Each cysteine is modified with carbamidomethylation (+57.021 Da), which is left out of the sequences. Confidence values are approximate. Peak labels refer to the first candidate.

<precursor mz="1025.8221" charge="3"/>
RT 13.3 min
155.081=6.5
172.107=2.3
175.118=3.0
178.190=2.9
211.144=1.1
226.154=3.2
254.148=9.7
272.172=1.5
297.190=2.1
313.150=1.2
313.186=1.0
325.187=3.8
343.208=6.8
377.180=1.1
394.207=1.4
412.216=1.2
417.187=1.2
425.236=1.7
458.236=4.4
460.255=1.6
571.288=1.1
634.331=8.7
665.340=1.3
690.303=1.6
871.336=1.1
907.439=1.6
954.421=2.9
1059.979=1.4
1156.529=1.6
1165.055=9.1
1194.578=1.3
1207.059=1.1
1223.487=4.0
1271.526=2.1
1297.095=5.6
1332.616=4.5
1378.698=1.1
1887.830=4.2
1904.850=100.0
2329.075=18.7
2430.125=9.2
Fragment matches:
| m/z | ion |
|---|---|
| 175.118 | y1 +R |
| 634.331 | y5 |
| 1223.487 | y10 |
| 690.303 | y11^2+ +R |
| 1904.850 | y15 |
| 1059.979 | y17^2+ +VD |
| 2329.075 | y19 +PL |
| 1165.055 | y19^2+ |
| 2430.125 | y20 +T |
| 1297.095 | y21^2+ +Y |
| 1332.616 | y22^2+ +A |
| 313.150 | b4 |
| 412.216 | b5 +V |
| 417.187 | y3-17 |
| 1887.830 | y15-17 |
| 1156.529 | y19-17^2+ |
| 1207.059 | y20-17^2+ |
| 394.207 | b5-18 |
| 155.081 | int PG |
| 211.144 | int PL |
| 254.148 | int PGV |
| 325.187 | int PGVA |
| 425.236 | int PLVD |
Putative peptide: ASPGVAYTPLVDPWIERPCCGDTVCVR
Posterior probability: 90%
Molecular formula: C133H207N37O41S3
Calculated mass: 3074.4412 Da
Mass error: +1.1 ppm
Cleavages seen: 11 of 26
Neutral mass: 3074.444 Da
Residues whose order the peaks leave open: A1-G4, P9-L10, V11-D12, P13-E16, P18-D22, T23-V26

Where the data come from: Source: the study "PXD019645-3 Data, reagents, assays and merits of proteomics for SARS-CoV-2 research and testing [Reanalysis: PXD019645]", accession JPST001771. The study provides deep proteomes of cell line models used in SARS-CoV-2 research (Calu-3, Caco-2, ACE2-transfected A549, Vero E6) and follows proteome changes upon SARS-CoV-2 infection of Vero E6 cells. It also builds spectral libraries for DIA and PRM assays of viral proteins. Sample conditions: material: cells. Protein cleavage by trypsin. Mass spectrometer: Orbitrap Fusion Lumos.